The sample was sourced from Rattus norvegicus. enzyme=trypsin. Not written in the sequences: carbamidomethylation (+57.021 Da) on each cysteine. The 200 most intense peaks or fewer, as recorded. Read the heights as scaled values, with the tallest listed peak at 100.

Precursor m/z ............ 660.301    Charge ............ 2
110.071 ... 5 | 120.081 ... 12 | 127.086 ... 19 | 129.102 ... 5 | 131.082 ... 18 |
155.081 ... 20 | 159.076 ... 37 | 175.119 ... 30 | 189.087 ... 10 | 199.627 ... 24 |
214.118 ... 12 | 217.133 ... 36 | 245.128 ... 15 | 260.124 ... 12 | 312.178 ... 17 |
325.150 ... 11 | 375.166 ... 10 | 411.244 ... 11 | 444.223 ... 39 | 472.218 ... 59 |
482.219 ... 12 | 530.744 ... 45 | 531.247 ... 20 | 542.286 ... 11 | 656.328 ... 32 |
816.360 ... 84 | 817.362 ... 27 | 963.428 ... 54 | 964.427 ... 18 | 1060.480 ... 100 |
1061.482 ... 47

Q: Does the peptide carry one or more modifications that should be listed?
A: No.

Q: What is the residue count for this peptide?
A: 11 residues long.

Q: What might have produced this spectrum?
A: SATPFCNMVHR
ID confidence: 0.99
Alternatives: none close

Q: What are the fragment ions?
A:
1060.48  y8+
816.36  y6+
963.43  y7+
1061.48  y8+ M+1
530.74  y8++
159.08  b2+
217.13  int PF-CO
656.33  y5+
175.12  y1+
817.36  y6+ M+1
531.25  y8++ M+1
964.43  y7+ M+1
131.08  a2+
312.18  y2+
245.13  int PF
120.08  imm F
260.12  b3+
482.22  y7++
411.24  y3+
542.29  y4+
110.07  imm H

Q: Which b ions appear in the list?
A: b2 and b3.

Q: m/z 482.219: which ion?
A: The signal at m/z 482.219 is annotated y7++: the last 7 residues (FCNMVHR), charge 2+.